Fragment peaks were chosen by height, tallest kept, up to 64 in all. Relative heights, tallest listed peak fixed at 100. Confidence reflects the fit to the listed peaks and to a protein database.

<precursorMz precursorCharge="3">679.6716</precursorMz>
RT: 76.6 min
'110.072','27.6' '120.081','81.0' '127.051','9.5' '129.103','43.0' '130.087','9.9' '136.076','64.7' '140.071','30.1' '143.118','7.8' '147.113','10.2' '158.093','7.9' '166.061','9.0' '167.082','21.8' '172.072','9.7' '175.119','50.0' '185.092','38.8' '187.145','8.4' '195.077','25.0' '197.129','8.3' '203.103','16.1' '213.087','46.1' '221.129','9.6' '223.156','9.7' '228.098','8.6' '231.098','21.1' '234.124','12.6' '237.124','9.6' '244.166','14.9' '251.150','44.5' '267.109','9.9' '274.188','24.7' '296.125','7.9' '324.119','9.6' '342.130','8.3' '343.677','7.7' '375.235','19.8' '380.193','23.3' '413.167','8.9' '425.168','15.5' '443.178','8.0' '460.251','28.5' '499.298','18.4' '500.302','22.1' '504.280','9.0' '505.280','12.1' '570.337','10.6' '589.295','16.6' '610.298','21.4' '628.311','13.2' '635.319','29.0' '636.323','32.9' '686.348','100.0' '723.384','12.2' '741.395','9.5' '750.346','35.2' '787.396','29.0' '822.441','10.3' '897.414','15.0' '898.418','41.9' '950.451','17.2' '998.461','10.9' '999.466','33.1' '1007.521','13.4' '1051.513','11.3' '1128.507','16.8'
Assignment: LHEFTISGTTYTPEGEVR, probability 99%
Formula: C90H137N23O31 | Calculated monoisotopic mass: 2035.9851 Da | Share of listed intensity explained: 49% | Source protein: Sarcoplasmic/endoplasmic reticulum calcium ATPase 3 (Atp2a3, Q64518) | Location: 379-396 | Taxon: Mus musculus | Precursor neutral mass: 2035.993 Da
What each peak is: 110.07 is imm. H | 120.08 is imm. F | 136.08 is imm. Y | 158.09 is y1-NH3 | 175.12 is y1 | 185.09 is int(TT-H2O) | 203.10 is int(TT) | 223.16 is a2 | 251.15 is b2 | 267.11 is int(HE) | 274.19 is y2 | 343.68 is y6++ | 380.19 is b3 | 413.17 is int(PEGE) | 460.25 is y4 | 589.30 is y5 | 610.30 is b5-H2O | 628.31 is b5 | 686.35 is y6 | 723.38 is b6-H2O | 741.40 is b6 | 787.40 is y7 | 950.45 is y8 | 1051.51 is y9
Apparently also in the isolation window: ETETFDMESLR, 2+, precursor 679.30. Ions: 231.10 is b2 | 375.24 is y3 | 504.28 is y4 | 635.32 is y5 | 750.35 is y6 | 897.41 is y7 | 998.46 is y8

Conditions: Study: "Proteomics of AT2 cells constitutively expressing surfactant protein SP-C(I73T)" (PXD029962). organism=Mus musculus. Experimental condition: strain: C57BL/6J; material: isolated lung alveolar type 2 cells; genotype: Sftpc I73T knock-in with Emc3 deletion in AT2 cells (I73T/CreERT;Emc3 flox/flox). The peptides come from proteins digested with trypsin. Instrument used: Q Exactive HF. Fragmentation used: HCD.